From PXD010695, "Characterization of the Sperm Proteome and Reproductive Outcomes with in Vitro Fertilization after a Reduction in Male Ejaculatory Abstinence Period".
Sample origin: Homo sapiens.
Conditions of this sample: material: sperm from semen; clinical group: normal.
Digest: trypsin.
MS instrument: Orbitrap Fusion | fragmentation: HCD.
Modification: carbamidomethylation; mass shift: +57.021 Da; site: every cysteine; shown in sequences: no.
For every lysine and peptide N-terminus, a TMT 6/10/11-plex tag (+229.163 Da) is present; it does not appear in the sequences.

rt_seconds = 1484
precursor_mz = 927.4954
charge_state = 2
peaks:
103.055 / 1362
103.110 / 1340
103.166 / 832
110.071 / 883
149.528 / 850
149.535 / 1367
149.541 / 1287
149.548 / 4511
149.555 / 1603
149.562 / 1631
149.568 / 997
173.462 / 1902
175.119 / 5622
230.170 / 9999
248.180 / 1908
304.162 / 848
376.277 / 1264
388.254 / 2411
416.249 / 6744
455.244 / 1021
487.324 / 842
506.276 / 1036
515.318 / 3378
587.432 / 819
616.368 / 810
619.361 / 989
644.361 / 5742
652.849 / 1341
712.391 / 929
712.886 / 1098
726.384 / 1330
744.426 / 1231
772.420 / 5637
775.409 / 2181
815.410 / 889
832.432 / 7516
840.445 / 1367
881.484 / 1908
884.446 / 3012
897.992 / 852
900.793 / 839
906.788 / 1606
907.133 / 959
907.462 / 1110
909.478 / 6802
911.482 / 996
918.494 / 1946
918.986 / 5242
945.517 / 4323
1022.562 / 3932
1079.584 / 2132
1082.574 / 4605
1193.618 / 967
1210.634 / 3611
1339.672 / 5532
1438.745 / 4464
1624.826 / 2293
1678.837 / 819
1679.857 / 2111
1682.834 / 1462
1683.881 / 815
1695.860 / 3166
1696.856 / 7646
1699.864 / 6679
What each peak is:
175.12: y1
304.16: y2
775.41: y6
832.43: y7
945.52: y8
1082.57: y9
1210.63: y10
1339.67: y11
1438.75: y12
416.25: b1
515.32: b2
644.36: b3
772.42: b4
909.48: b5
1022.56: b6
1079.58: b7
652.85: b9++
726.38: b10++
840.45: b12++
815.41: y7-NH3
388.25: a1
487.32: a2
616.37: a3
744.43: a4
881.48: a5
918.49: prec-H2O++
918.99: prec-NH3++
110.07: imm(H)
230.17: intact tag
Leading candidate: WVEQHLGPQFVER 99%
Intensity explained: 62%
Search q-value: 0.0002
Protein's organism: Homo sapiens
Order not fixed by the main ion series: P8-Q9